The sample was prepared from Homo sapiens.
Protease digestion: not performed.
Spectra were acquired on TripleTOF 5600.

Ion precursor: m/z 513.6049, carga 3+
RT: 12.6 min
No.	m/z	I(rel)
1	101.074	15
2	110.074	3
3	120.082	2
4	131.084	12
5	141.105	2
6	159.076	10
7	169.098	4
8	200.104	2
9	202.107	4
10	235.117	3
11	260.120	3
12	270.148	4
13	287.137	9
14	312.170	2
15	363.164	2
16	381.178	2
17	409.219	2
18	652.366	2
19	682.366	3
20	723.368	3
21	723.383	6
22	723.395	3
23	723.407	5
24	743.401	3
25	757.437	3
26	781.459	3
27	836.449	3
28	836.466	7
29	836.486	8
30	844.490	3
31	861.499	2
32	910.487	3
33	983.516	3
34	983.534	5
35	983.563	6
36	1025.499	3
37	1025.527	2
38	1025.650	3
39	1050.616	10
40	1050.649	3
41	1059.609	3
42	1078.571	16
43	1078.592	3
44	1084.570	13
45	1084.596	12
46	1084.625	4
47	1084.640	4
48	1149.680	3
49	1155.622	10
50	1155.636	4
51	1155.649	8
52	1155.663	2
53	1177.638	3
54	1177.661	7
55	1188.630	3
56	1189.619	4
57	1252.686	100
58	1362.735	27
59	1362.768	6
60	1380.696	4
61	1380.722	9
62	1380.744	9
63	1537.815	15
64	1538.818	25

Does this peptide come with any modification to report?
Nope.

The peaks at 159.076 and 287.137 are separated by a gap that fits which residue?
The residue matching the gap of 128.061 is glutamine (Q), residue mass 128.059.

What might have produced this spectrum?
SAQPATFLARSPHVG
ID confidence: firm

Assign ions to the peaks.
1252.686: y12 | 1362.735: y13-H2O | 1538.818: precursor | 101.074: immonium Q | 1084.596: y10 | 131.084: a2 | 159.076: b2 | 1155.622: y11 | 1380.744: y13 | 287.137: b3 | 836.466: y8 | 723.383: b14-H2O^2+ | 983.534: y9 | 169.098: int(PA) | 270.148: int(PAT) | 723.395: y7 | 235.117: int(PH) | 110.074: immonium H | 682.366: y13-NH3^2+ | 409.219: y4 | 1025.527: b10-H2O | 120.082: immonium F | 312.170: y3 | 141.105: int(PA-CO) | 652.366: y6 | 200.104: int(AQ)

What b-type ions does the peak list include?
b2 and b3.

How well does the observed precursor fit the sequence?
Compared with the calculated m/z (513.6073), the error amounts to -4.7 ppm.